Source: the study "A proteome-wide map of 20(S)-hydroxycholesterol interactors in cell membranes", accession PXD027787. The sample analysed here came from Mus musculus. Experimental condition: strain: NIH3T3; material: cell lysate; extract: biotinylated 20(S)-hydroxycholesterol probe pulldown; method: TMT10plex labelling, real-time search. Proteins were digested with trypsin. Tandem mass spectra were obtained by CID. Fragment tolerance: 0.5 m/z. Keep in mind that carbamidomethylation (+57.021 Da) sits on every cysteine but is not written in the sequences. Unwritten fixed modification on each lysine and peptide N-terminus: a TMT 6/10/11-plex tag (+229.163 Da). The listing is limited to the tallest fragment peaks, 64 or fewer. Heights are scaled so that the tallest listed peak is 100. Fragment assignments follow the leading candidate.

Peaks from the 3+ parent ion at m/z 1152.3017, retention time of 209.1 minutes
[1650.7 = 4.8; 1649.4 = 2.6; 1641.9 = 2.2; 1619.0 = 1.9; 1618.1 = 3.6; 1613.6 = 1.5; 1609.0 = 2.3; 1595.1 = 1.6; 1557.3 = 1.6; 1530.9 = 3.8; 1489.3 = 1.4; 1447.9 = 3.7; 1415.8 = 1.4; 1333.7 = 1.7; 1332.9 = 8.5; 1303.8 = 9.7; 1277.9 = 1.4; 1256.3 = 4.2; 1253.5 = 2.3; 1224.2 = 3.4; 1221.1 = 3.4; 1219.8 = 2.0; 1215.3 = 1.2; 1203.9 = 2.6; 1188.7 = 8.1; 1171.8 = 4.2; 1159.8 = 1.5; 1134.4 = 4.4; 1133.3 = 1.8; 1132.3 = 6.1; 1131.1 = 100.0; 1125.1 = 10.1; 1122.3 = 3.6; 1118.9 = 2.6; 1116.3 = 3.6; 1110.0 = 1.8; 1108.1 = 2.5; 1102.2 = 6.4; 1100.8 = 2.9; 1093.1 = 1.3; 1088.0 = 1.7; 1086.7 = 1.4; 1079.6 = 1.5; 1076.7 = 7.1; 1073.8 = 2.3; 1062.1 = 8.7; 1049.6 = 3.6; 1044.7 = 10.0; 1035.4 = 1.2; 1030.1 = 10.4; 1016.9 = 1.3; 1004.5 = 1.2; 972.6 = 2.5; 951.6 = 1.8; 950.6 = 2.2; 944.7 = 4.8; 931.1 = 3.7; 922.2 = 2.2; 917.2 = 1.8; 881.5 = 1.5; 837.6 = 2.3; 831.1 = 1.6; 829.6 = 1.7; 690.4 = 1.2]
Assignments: 1125.1 is y(18)-H2O++ | 1303.8 is b(7) | 1062.1 is b(12)++ | 1332.9 is y(12) | 1188.7 is b(6) | 1076.7 is y(17)++ | 944.7 is b(4) | 1134.4 is y(18)++ | 1256.3 is y(20)++ | 1171.8 is b(6)-NH3 | 931.1 is b(10)++ | 1049.6 is y(9) | 1118.9 is b(13)++ | 1203.9 is b(15)++ | 1253.5 is b(16)++ | 1073.8 is b(5) | 837.6 is y(7) | 950.6 is y(8) | 1333.7 is y(12) isotope
Candidate: IKEDEDDKTVM(+15.99)DLAVVLFETATLR (secure)
Modifications: oxidation on M11
Monoisotopic mass: 3453.8885 Da
Precursor error: -1.5 ppm
Bonds covered: 10 of 23
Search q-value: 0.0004
From protein: Endoplasmin (Hsp90b1, P08113)
Location: 701-724
Protein's organism: Mus musculus
Order not fixed by the main ion series: I1-D4, K8-V10, M11-D12, A14-V15, F18-R24